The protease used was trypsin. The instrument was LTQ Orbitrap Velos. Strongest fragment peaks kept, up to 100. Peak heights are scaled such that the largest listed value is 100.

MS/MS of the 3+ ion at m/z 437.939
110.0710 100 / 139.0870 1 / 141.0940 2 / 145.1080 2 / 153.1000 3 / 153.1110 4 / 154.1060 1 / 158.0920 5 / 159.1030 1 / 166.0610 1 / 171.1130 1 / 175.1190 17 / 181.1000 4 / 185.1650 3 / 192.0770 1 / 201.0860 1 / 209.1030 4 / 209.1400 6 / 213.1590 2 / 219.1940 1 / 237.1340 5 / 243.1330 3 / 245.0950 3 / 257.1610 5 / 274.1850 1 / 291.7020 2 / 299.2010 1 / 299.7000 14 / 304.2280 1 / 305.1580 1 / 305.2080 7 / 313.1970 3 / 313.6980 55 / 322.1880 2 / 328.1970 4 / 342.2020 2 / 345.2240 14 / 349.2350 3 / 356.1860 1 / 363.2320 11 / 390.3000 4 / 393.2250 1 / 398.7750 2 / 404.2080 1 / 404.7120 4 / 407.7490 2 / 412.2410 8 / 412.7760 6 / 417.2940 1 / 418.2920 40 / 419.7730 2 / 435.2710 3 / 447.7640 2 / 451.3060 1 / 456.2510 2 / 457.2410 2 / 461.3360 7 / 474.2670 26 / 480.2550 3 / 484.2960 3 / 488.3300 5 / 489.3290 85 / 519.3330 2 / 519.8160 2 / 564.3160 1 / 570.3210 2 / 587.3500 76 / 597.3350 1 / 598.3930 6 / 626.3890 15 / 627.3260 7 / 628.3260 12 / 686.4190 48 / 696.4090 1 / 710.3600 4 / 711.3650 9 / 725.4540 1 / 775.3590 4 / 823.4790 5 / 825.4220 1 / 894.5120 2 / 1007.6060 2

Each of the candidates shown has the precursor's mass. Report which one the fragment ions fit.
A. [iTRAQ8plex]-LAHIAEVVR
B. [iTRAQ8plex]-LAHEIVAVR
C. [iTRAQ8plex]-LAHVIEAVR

C.

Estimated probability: 0.99
Peak annotations: 175.1190 (y1) | 274.1850 (y2) | 345.2240 (y3) | 474.2670 (y4) | 587.3500 (y5) | 686.4190 (y6) | 823.4790 (y7) | 412.2410 (y7^2) | 894.5120 (y8) | 447.7640 (y8^2) | 418.2920 (b1) | 489.3290 (b2) | 626.3890 (b3) | 313.6980 (b3^2) | 725.4540 (b4) | 363.2320 (b4^2) | 419.7730 (b5^2) | 484.2960 (b6^2) | 519.8160 (b7^2) | 158.0920 (y1-NH3) | 257.1610 (y2-NH3) | 328.1970 (y3-NH3) | 456.2510 (y4-H2O) | 457.2410 (y4-NH3) | 570.3210 (y5-NH3) | 390.3000 (a1) | 461.3360 (a2) | 598.3930 (a3) | 171.1130 (int(AV)) | 185.1650 (int(VI-CO)) | 201.0860 (int(EA)) | 209.1030 (int(AH)) | 209.1400 (int(HV-CO)) | 213.1590 (int(VI)) | 237.1340 (int(HV)) | 243.1330 (int(IE)) | 342.2020 (int(VIE)) | 110.0710 (immonium H)